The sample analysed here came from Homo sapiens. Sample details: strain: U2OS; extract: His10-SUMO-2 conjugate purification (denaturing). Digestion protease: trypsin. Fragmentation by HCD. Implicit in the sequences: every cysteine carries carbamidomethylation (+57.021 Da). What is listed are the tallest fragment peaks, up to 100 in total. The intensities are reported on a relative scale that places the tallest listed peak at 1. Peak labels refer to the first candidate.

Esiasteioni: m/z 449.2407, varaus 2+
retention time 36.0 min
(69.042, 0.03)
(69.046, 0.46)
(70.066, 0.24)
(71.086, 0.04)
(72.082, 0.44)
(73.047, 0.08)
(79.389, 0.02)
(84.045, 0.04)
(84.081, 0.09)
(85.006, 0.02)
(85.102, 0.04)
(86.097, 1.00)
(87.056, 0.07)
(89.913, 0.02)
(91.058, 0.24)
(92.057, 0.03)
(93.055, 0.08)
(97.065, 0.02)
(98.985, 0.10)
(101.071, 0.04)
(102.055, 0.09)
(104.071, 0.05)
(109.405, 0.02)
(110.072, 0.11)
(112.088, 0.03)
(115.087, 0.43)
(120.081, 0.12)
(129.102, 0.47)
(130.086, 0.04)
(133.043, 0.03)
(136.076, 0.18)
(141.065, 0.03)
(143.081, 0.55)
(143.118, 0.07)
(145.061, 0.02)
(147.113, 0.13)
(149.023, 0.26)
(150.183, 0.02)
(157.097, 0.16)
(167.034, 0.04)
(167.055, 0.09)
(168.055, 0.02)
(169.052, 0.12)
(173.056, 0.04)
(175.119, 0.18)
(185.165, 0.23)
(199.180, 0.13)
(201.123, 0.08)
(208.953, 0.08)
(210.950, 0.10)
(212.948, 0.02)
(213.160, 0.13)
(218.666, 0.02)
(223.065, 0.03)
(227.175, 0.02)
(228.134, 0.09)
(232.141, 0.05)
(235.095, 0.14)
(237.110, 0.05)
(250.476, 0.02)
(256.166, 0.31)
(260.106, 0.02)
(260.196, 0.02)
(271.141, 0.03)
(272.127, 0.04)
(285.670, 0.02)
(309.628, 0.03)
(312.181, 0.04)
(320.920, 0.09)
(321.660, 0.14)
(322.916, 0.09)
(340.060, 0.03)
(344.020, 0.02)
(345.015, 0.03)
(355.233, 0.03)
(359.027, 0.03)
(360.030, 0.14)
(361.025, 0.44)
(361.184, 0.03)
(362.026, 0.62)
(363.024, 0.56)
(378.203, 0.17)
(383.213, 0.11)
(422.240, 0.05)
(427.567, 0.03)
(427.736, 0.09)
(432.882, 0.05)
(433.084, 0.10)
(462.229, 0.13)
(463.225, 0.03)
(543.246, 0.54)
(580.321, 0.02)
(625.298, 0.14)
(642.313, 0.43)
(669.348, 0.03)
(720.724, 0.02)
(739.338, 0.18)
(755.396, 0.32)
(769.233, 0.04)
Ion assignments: 175.119: y1 +R, 312.181: y2 +H, 383.213: y3 +A, 543.246: y4 +C, 272.127: y4^2, 642.313: y5 +V, 321.660: y5^2, 755.396: y6 +L, 378.203: y6^2, 143.081: b1 +(+43.01)-V, 256.166: b2 +L, 355.233: b3 +V, 115.087: a1, 72.082: imm V, 86.097: imm L/I, 110.072: imm H, 112.088: imm R-NH3, 133.043: imm C(cam)
Interpretation: (+43.01)-VLVCAHR
Match confidence: 99%
PTMs: carbamylation on the N-terminus
Elemental formula: C37H64N14O10S
Mass error: +2.0 ppm
Intensity explained: 38%
Bond coverage: 6 of 6
Protein match: Integrin alpha-3 (ITGA3, P26006)
Position in protein: 137-143
Organism: Homo sapiens
Observed mass: 896.467 Da